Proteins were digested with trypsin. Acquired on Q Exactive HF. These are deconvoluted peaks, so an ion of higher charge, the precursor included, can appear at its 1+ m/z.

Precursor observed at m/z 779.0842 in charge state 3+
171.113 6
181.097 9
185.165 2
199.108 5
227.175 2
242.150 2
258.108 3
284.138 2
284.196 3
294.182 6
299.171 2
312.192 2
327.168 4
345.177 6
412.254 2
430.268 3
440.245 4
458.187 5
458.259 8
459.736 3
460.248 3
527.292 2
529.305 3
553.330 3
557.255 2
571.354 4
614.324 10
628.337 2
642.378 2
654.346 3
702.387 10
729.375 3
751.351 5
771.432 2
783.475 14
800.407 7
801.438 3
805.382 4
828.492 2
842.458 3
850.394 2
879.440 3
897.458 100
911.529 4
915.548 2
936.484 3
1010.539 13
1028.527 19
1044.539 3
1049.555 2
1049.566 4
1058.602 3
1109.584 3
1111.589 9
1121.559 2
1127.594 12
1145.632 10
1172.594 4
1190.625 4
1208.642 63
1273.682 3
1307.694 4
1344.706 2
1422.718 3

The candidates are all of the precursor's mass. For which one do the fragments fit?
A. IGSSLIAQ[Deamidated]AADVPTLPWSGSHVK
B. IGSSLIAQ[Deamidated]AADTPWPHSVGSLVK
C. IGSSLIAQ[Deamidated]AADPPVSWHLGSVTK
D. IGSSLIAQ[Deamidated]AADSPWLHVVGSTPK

A, IGSSLIAQ[Deamidated]AADVPTLPWSGSHVK. b and y ions matched to peaks: 18 for A, 11 for B, 12 for C and 11 for D.

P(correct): 95%
Annotated peaks:
527.292,y5
614.324,y6 +S
800.407,y7 +W
897.458,y8 +P
1010.539,y9 +L
1111.589,y10 +T
1208.642,y11 +P
1307.694,y12 +V
1422.718,y13 +D
171.113,b2 +IG
345.177,b4 +SS
458.259,b5 +L
571.354,b6 +I
642.378,b7 +A
771.432,b8 +Q[Deamidated]
842.458,b9 +A
1028.527,b11 +AD
1127.594,b12 +V
879.440,y8-H2O
1190.625,y11-H2O
327.168,b4-H2O
440.245,b5-H2O
553.330,b6-H2O
1109.584,b12-H2O
430.268,a5
181.097,int. PT-H2O
199.108,int. PT
227.175,int. LI
258.108,int. AAD
284.138,int. PW
294.182,int. PTL-H2O
312.192,int. PTL